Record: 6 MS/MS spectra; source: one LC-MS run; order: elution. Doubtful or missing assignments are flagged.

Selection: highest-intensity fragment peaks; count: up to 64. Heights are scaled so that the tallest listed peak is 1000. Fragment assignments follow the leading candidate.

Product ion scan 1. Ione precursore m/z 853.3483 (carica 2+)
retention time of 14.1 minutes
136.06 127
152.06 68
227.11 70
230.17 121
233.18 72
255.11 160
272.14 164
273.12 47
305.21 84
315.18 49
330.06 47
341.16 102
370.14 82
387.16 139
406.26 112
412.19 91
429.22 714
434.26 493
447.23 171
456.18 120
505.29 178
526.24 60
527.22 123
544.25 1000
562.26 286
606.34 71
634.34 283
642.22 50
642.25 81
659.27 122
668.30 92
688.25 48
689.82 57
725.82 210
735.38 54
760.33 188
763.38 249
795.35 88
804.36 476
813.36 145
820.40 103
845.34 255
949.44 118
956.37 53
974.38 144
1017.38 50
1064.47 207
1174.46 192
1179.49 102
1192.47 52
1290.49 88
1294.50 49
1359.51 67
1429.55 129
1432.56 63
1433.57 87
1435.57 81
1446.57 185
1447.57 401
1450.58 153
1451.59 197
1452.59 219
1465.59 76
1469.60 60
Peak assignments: 642.22 [y5], 434.26 [b1 +[+304.2071]-E], 1064.47 [b5], 1179.49 [b6 +D], 315.18 [y3-H3PO4], 429.22 [y4-H3PO4], 544.25 [y5-H3PO4], 1174.46 [y9-H3PO4], 659.27 [b2-H2O], 406.26 [a1], 804.36 [precursor-H3PO4^2], 305.21 [tag ion]
Best hit: [+304.2071]-EY[+79.9663]LC[+58.0055]LDNS[+79.9663]AR - 0.90

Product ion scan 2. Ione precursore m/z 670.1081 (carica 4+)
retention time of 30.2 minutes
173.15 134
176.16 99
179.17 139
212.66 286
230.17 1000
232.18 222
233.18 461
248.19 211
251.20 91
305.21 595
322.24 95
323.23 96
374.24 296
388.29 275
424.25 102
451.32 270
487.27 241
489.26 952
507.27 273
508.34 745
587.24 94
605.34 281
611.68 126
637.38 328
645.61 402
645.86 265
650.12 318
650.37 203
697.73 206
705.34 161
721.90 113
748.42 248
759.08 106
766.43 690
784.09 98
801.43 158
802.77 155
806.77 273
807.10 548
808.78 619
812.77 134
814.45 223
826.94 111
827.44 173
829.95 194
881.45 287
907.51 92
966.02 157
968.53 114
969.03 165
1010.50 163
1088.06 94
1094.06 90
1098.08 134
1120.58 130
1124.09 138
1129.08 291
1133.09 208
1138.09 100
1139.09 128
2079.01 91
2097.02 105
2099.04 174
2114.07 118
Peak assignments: 451.32 [y1 +K[TMTpro]], 508.34 [y2 +G], 637.38 [y3 +E], 766.43 [y4 +E], 881.45 [y5 +D], 1010.50 [y6 +E], 721.90 [y7^2 +K[TMTpro]], 697.73 [y10^3 +SEK[TMTpro]], 587.24 [b2 +[TMTpro]-S[Phospho]D], 748.42 [y4-H2O], 489.26 [b2-H3PO4], 705.34 [b4-H3PO4], 907.51 [b8-H3PO4^2], 645.61 [precursor-H3PO4^4], 305.21 [tag ion], 645.86 [precursor-H3PO4^4+i]
Best hit: [TMTpro]-S[Phospho]DSEK[TMTpro]K[TMTpro]EDEEGK[TMTpro] - 0.90; [TMTpro]-SDS[Phospho]EK[TMTpro]K[TMTpro]EDEEGK[TMTpro] - 0.10
These differ only in where the modification sits.

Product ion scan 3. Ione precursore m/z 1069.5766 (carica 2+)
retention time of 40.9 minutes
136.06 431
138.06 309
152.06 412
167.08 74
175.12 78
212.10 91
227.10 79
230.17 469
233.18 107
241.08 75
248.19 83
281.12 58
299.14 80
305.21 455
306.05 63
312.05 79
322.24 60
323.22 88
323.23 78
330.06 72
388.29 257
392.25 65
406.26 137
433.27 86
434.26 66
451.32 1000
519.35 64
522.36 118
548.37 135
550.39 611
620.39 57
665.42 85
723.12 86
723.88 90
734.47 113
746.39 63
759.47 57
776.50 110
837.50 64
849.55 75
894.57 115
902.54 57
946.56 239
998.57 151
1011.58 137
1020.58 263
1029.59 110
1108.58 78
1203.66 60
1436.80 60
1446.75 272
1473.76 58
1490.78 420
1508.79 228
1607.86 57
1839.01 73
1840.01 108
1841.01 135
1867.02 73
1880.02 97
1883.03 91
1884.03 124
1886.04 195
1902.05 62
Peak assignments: 451.32 [y1 +K[TMTpro]], 550.39 [y2 +V], 665.42 [y3 +D], 837.50 [y5 +TA], 406.26 [b1 +[TMTpro]-T], 519.35 [b2 +L], 620.39 [b3 +T], 776.50 [b4 +R], 759.47 [b4-NH3], 946.56 [b6-H3PO4], 1203.66 [b8-H3PO4], 1490.78 [b11-H3PO4], 1020.58 [precursor-H3PO4^2], 305.21 [tag ion]
Best hit: [TMTpro]-TLTRTS[Phospho]QETADVK[TMTpro] - 0.75; [TMTpro]-TLTRT[Phospho]SQETADVK[TMTpro] - 0.25
These differ only in where the modification sits.

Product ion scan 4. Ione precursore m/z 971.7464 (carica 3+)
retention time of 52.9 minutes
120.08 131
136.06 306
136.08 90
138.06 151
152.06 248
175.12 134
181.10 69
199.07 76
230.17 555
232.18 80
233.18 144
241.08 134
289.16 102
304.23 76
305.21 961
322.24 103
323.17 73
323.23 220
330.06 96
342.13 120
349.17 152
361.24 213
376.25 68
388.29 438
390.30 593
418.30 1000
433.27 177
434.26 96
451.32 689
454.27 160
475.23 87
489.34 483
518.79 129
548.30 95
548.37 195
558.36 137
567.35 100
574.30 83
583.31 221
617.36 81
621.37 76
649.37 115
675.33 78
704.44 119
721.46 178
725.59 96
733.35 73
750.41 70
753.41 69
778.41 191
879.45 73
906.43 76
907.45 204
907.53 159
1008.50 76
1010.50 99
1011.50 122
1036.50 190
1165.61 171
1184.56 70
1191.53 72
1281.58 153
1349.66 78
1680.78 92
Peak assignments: 451.32 [y1 +K[+304.2071]], 721.46 [y4 +GGR], 361.24 [y4^2], 907.53 [y6 +GE], 454.27 [y6^2], 518.79 [y7^2 +E], 1165.61 [y8 +E], 583.31 [y8^2], 418.30 [b1 +[+304.2071]-I], 489.34 [b2 +A], 704.44 [y4-NH3], 574.30 [y8-H2O^2], 1349.66 [y10-H3PO4], 675.33 [y10-H3PO4^2], 390.30 [a1], 120.08 [imm F], 305.21 [tag ion]
Best hit: [+304.2071]-IAC[+58.0055]EEEFS[+79.9663]DS[+79.9663]DEEGEGGRK[+304.2071] - 0.90

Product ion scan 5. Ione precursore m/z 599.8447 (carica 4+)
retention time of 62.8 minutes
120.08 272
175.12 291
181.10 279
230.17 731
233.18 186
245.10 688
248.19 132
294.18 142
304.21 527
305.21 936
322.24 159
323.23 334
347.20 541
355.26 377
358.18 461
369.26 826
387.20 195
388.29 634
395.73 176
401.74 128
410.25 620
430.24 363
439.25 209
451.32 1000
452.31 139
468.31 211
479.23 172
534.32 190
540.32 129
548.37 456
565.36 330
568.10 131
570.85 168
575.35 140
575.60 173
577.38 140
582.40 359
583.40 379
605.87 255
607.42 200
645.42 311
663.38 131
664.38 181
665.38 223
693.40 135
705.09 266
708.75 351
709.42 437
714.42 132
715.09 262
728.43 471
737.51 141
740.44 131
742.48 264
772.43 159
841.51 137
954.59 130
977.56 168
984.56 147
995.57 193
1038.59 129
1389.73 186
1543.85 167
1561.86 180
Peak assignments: 451.32 [y1 +K[TMTpro]], 607.42 [y2 +R], 304.21 [y2^2], 410.25 [y4^2 +PD], 737.51 [b1 +[TMTpro]-K[TMTpro]], 369.26 [b1^2], 468.31 [b3^2 +PT], 605.87 [b5^2 +FQ], 401.74 [y4-NH3^2], 1561.86 [y11-H3PO4], 740.44 [b8-H3PO4^2], 575.35 [precursor-H3PO4^4], 120.08 [imm F], 305.21 [tag ion], 575.60 [precursor-H3PO4^4+i]
Best hit: [TMTpro]-K[TMTpro]PTFQLSS[Phospho]PDRK[TMTpro] - 0.70; [TMTpro]-K[TMTpro]PTFQLS[Phospho]SPDRK[TMTpro] - 0.30
These differ only in where the modification sits.

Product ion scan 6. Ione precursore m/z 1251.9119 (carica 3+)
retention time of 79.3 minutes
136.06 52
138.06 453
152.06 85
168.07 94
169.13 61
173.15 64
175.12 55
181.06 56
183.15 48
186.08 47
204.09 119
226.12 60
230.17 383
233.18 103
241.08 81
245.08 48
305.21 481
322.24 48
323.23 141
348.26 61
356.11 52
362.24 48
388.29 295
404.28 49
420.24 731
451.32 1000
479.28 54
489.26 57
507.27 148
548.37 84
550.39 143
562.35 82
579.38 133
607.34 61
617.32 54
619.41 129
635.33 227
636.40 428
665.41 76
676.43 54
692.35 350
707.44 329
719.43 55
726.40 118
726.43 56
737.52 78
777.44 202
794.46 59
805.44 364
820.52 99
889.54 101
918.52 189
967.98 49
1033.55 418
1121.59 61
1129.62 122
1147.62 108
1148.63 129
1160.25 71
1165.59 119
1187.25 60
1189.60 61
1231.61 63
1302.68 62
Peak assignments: 451.32 [y1 +K[TMTpro]], 579.38 [y2 +Q], 636.40 [y3 +G], 707.44 [y4 +A], 820.52 [y5 +L], 420.24 [b1 +[TMTpro]-D], 507.27 [b2 +S], 635.33 [b3 +Q], 692.35 [b4 +G], 805.44 [b5 +L], 918.52 [b6 +L], 1033.55 [b7 +D], 562.35 [y2-NH3], 889.54 [y6-H3PO4], 1147.62 [y8-H3PO4], 489.26 [b2-H2O], 617.32 [b3-H2O], 1189.60 [b9-H3PO4], 1302.68 [b10-H3PO4], 479.28 [a2], 607.34 [a3], 777.44 [a5], 245.08 [int(ED)], 305.21 [tag ion], 1148.63 [y8-H3PO4+i]
Best hit: [TMTpro]-DSQGLLDSS[Phospho]LM[Oxidation]ASGTASRSEDEES[Phospho]LAGQK[TMTpro] - 0.30; [TMTpro]-DSQGLLDS[Phospho]SLM[Oxidation]ASGTASRSEDEES[Phospho]LAGQK[TMTpro] - 0.15; [TMTpro]-DSQGLLDSSLM[Oxidation]ASGTASRS[Phospho]EDEES[Phospho]LAGQK[TMTpro] - 0.15; [TMTpro]-DSQGLLDSSLM[Oxidation]ASGTAS[Phospho]RSEDEES[Phospho]LAGQK[TMTpro] - 0.15
These differ only in where the modification sits.

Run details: The sample originates from Mus musculus. The study looks for mechanisms of therapeutic escape in CRLF2-rearranged Ph-like acute lymphoblastic leukemia patient-derived xenografts treated in vivo with the JAK inhibitor ruxolitinib. Leukemia cells harvested at five treatment timepoints from two xenograft models were combined in one TMT16 phosphoproteomics pool. The pool was fractionated, and each run is one fraction. The sample: run type: fraction series; material: leukemia cells from xenograft; health: CRLF2-rearranged Ph-like B-cell acute lymphoblastic leukemia; treatment: ruxolitinib in vivo; extract: TiO2 phosphopeptide enrichment; mixed channels: ruxolitinib 0, 3, 7, 28, 56 days in two xenograft models; fraction: 9. The protease here was trypsin. Data were collected with HCD fragmentation on Q Exactive HF.